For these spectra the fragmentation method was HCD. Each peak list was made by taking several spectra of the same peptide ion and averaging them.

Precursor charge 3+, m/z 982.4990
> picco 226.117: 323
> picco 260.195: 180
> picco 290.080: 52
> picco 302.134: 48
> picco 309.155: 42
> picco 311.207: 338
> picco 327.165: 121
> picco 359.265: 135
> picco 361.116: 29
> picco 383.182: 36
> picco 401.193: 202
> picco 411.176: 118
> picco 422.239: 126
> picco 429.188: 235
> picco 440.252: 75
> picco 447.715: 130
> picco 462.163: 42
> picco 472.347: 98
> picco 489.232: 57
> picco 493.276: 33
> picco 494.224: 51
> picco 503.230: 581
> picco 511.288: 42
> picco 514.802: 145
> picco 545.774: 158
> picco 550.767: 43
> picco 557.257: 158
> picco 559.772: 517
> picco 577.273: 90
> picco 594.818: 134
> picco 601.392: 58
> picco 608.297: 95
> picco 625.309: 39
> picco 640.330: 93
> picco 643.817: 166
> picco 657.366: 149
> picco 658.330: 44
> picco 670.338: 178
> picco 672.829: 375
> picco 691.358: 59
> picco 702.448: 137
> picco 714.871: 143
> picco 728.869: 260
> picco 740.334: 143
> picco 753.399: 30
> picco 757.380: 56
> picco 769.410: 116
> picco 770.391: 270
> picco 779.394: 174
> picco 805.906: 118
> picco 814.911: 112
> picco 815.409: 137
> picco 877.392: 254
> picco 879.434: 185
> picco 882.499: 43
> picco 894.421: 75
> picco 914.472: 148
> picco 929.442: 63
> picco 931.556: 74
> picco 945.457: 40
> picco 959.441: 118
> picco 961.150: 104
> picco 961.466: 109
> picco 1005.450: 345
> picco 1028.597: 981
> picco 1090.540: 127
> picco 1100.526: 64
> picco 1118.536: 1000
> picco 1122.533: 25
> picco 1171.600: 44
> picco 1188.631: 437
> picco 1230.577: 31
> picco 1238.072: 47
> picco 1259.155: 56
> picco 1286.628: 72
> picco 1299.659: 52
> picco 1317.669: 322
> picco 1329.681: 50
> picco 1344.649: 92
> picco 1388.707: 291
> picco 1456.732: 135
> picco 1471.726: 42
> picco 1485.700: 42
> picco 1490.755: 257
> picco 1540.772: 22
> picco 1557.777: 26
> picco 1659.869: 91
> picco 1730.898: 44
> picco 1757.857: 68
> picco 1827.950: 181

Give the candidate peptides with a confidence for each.
GFSHPVDHQLPAGITAEC[Carbamidomethyl]PTQTEIVLK (confident)

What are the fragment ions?
* 260.195 = y2
* 359.265 = y3
* 472.347 = y4
* 601.392 = y5
* 1028.597 = y9
* 514.802 = y9++
* 1188.631 = y10
* 594.818 = y10++
* 1317.669 = y11
* 1388.707 = y12
* 1659.869 = y15
* 1730.898 = y16
* 1827.950 = y17
* 914.472 = y17++
* 1259.155 = y23++
* 429.188 = b4
* 625.309 = b6
* 740.334 = b7
* 877.392 = b8
* 1005.450 = b9
* 503.230 = b9++
* 1118.536 = b10
* 559.772 = b10++
* 608.297 = b11++
* 1286.628 = b12
* 643.817 = b12++
* 1456.732 = b14
* 728.869 = b14++
* 1557.777 = b15
* 779.394 = b15++
* 814.911 = b16++
* 1757.857 = b17
* 879.434 = b17++
* 959.441 = b18++
* 1122.533 = b21++
* 1171.600 = y10-NH3
* 1299.659 = y11-H2O
* 411.176 = b4-H2O
* 494.224 = b9-H2O++
* 1100.526 = b10-H2O
* 550.767 = b10-H2O++
* 770.391 = b15-H2O++
* 805.906 = b16-H2O++
* 401.193 = a4
* 1090.540 = a10
* 226.117 = internal PAG
* 290.080 = internal EC[Carbamidomethyl]
* 302.134 = internal TAE
* 309.155 = internal PTQ-H2O
* 327.165 = internal PTQ
* 361.116 = internal AEC[Carbamidomethyl]
* 440.252 = internal PAGIT
* 462.163 = internal TAEC[Carbamidomethyl]
* 511.288 = internal PAGITA
* 557.257 = internal PTQTE
* 577.273 = internal PVDHQ
* 670.338 = internal PTQTEI
* 815.409 = b16++ isotope